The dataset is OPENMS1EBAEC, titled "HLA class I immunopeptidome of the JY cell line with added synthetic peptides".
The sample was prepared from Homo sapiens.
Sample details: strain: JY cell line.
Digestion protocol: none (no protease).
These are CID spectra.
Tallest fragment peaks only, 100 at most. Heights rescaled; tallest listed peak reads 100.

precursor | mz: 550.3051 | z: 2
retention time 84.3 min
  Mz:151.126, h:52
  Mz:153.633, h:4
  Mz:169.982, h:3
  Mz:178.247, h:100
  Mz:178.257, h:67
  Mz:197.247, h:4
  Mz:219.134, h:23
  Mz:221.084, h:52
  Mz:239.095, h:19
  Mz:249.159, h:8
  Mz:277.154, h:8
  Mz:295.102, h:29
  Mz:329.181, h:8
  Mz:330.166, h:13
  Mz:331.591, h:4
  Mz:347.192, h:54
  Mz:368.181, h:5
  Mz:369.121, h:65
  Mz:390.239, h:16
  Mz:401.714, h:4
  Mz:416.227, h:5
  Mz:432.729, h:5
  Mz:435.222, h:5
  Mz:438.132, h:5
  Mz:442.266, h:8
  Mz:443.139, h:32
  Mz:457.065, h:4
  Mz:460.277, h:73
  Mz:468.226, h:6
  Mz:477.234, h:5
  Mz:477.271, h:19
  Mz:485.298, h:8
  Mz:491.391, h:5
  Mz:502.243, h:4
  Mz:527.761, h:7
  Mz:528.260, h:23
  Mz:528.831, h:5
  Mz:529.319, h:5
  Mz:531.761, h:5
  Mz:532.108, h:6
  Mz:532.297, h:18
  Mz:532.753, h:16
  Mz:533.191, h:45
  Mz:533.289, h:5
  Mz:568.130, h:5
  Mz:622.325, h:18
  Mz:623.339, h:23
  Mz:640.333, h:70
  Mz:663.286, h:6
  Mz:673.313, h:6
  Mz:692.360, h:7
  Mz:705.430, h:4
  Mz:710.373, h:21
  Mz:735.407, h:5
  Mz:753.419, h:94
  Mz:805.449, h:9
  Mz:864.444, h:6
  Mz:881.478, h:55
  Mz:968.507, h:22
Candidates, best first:
1) YLLSYIQSI	99%
PTMs: none
Theoretical neutral mass: 1098.5961 Da
Precursor error: -0.4 ppm
Intensity explained: 46%
Bond coverage: 7 of 8
From protein: Condensin complex subunit 3 (NCAPG, Q9BPX3)
Location: 370-378
Measured neutral mass: 1098.596 Da
Residues the ladder does not order: Y1-L2
Fragment ions: 753.419 -> b6+ | 460.277 -> y4+ | 640.333 -> b5+ | 881.478 -> b7+ | 347.192 -> y3+ | 623.339 -> y5+ | 219.134 -> y2+ | 968.507 -> b8+ | 710.373 -> y6+ | 477.271 -> b4+ | 622.325 -> b5-H2O+ | 390.239 -> b3+ | 330.166 -> y3-NH3+ | 805.449 -> y7-H2O+ | 249.159 -> a2+ | 329.181 -> y3-H2O+ | 277.154 -> b2+ | 442.266 -> y4-H2O+ | 692.360 -> y6-H2O+ | 864.444 -> b7-NH3+ | 735.407 -> b6-H2O+